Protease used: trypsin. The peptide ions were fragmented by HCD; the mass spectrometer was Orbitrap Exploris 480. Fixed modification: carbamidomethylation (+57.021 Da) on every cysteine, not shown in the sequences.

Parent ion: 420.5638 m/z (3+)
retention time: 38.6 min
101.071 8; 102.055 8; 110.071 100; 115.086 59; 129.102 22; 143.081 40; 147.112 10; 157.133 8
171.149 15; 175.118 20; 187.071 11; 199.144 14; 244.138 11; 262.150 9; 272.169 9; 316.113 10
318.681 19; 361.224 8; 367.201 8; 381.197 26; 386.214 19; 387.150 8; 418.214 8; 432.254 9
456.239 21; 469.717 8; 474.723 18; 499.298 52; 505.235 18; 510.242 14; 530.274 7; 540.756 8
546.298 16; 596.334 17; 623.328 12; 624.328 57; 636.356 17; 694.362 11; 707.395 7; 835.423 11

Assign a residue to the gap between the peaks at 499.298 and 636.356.
A difference of 137.058 is observed; it matches histidine (H), residue mass 137.059.

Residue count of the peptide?
A total of 11 residues.

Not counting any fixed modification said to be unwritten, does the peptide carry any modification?
The answer is no.

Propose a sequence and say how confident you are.
RPMAPAHLNPR [confident]

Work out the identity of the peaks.
mz,ion
110.071,imm(H)
624.328,b6
499.298,y4
381.197,b7++
456.239,b4
175.118,y1
386.214,y3
318.681,y5++
636.356,y5
596.334,a6
272.169,y2
707.395,y6